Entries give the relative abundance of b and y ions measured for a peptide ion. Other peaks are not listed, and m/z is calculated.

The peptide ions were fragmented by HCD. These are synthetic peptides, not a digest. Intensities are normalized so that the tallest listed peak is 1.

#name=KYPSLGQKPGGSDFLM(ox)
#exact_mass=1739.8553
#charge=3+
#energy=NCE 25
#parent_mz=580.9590
n;m/z;intensity;Ion
1;166.053;1.00;y1
2;279.137;0.15;y2
3;292.166;0.13;b2
4;426.206;0.01;y3
5;451.758;0.01;b8++
6;476.250;0.02;b4
7;576.771;0.01;y11++
8;589.334;0.04;b5
9;600.822;0.01;b12++
10;658.336;0.10;b13++
11;725.356;0.04;y14++
12;731.870;0.30;b14++
13;774.414;0.20;b7
14;788.412;0.69;b15++
15;806.887;0.01;y15++
16;839.360;0.03;y8
17;902.509;0.02;b8

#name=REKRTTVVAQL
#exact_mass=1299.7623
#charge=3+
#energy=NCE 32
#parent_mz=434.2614
n;m/z;intensity;Ion
1;132.102;0.26;y1
2;260.160;0.01;y2
3;285.677;0.01;b4++
4;286.151;0.02;b2
5;336.201;0.01;b5++
6;386.725;0.04;b6++
7;414.246;0.07;b3
8;436.259;0.33;b7++
9;485.793;0.79;b8++
10;508.317;0.06;y9++
11;521.312;1.00;b9++
12;570.347;0.01;b4
13;585.341;0.59;b10++
14;871.511;0.01;b7
15;970.579;0.01;b8
16;1041.616;0.01;b9

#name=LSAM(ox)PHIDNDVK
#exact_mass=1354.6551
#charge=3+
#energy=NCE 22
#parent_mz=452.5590
n;m/z;intensity;Ion
1;147.113;0.03;y1
2;201.123;0.12;b2
3;246.181;0.18;y2
4;272.160;0.01;b3
5;327.157;0.01;b6++
6;352.185;0.01;y6++
7;383.699;0.01;b7++
8;419.196;0.01;b4
9;420.714;0.01;y7++
10;441.213;0.01;b8++
11;469.241;0.08;y8++
12;475.251;0.01;y4
13;542.758;0.04;y9++
14;555.748;0.10;b10++
15;578.277;0.43;y10++
16;605.282;0.01;b11++
17;621.793;1.00;y11++
18;653.308;0.01;b6
19;703.362;0.02;y6
20;840.421;0.01;y7
21;937.474;0.07;y8
22;1110.488;0.01;b10